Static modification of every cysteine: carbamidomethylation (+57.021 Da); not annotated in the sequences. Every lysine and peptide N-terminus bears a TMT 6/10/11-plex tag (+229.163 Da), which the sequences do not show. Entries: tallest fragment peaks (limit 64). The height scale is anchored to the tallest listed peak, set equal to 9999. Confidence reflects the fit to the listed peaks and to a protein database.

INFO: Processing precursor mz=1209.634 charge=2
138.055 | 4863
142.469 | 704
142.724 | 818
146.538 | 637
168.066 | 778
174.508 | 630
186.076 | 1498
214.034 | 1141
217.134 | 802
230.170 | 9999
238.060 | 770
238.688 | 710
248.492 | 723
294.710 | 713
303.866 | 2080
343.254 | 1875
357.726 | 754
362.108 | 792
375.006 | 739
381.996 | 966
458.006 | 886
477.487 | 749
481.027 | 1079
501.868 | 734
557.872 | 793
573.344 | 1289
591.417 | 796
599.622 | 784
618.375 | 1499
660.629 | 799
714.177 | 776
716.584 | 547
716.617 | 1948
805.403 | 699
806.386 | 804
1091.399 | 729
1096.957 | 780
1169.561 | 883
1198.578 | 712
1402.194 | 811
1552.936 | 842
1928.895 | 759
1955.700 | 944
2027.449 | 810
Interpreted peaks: 618.375 is y3 +QNK | 343.254 is b1 +L | 573.344 is b3 +TE | 1198.578 is b8 | 230.170 is intact tag
Assignment: LTEYTETMLQVFDQNK
Match probability: 0.90
Mods: only the fixed ones
Elemental formula: C102[13C]8H174N22[15N]2O34S
Theoretical neutral mass: 2417.2554 Da
Matched intensity: 29%
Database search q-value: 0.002
Measured neutral mass: 2417.253 Da

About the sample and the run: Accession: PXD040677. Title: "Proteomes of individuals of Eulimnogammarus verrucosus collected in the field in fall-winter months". The sample: organism: Eulimnogammarus verrucosus; material: whole body; setting: lake littoral, field collected. Digestion protease: trypsin. These spectra were measured on Q Exactive HF. The peak lists were processed by MaxQuant, which moves fragments of known charge to their 1+ m/z.